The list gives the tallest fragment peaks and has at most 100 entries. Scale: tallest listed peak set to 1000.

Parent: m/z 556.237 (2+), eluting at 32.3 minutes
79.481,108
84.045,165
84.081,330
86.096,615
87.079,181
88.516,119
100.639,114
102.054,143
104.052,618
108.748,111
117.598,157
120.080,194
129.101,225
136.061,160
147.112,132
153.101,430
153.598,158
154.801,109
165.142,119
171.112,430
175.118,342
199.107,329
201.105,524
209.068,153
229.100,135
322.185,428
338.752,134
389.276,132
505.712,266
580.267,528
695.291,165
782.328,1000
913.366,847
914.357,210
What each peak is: {"175.118": "y1 +R", "322.185": "y2 +F", "580.267": "y4 +EE", "695.291": "y5 +D", "782.328": "y6 +S", "913.366": "y7 +M", "505.712": "y8++ +P", "199.107": "b2 +TP", "171.112": "a2", "201.105": "internal PM-CO", "229.100": "internal PM", "84.045": "E-H2O immonium", "102.054": "E immonium", "104.052": "M immonium", "120.080": "F immonium"}
Putative IDs:
  TPMSDEEFR - very strong, 99%
Mods: none
Elemental formula: C46H70N12O18S
Monoisotopic mass: 1110.4652 Da
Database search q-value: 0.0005
Species: Nitrospira moscoviensis
Measured neutral mass: 1110.459 Da

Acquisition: Sample organism: Nitrospira moscoviensis. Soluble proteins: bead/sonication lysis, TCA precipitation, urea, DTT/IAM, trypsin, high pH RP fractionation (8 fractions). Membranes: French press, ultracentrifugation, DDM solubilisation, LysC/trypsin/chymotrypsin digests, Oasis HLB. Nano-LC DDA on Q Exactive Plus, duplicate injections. Sample details: run type: fraction series; strain: M-1; genome: NZ_CP011801.1; material: cells; medium: NOB mineral salts medium with nitrite; setting: membrane bioreactor, steady state; extract: soluble protein fraction, high pH reversed-phase fractionated; fraction: high pH fraction 1. Peptides were produced with trypsin as the protease.